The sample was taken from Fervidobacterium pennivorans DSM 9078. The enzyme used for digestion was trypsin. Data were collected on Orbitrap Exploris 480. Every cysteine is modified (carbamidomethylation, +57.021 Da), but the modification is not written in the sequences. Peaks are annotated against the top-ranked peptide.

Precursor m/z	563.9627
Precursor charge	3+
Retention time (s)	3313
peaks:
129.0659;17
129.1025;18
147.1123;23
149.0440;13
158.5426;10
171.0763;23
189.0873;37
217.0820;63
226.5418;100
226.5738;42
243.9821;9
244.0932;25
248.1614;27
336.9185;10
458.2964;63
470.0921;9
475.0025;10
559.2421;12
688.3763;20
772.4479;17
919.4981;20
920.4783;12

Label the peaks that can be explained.
* 217.08 = b(2)
* 458.30 = y(4)
* 189.09 = a(2)
* 248.16 = y(2)
* 244.09 = internal NE
* 147.11 = y(1)
* 919.50 = y(8)
* 129.10 = y(1)-H2O
* 772.45 = y(7)
* 559.24 = b(5)

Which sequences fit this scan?
TDVNELVM[Oxidation]AKDPLTK (99%)

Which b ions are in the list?
b2 and b5.